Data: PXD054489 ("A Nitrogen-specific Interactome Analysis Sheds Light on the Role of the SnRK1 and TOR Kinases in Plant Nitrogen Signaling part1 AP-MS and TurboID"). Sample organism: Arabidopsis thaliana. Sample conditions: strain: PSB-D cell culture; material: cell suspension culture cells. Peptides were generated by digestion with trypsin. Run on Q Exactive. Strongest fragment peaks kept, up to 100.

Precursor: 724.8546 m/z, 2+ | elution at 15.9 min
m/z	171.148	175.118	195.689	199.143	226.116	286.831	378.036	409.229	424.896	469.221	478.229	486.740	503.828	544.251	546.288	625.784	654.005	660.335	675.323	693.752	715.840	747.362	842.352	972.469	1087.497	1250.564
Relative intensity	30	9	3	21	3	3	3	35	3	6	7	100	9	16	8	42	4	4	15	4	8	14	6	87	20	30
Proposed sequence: VVYDPQSNHPHR
Estimated confidence: 99%
Chemical formula: C63H93N21O19 | Error: -0.7 ppm | Bond coverage: 9 of 11 | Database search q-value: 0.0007
Peak identities:
ion	m/z
y1 +R	175.118
y3 +PH	409.229
y4 +H	546.288
y5 +N	660.335
y6 +S	747.362
y8 +PQ	972.469
y8^2+	486.740
y9 +D	1087.497
y9^2+	544.251
y10 +Y	1250.564
y10^2+	625.784
y11^2+ +V	675.323
b2 +VV	199.143
y8-17^2+	478.229
a2	171.148
parent-18^2+	715.840
internal PQ	226.116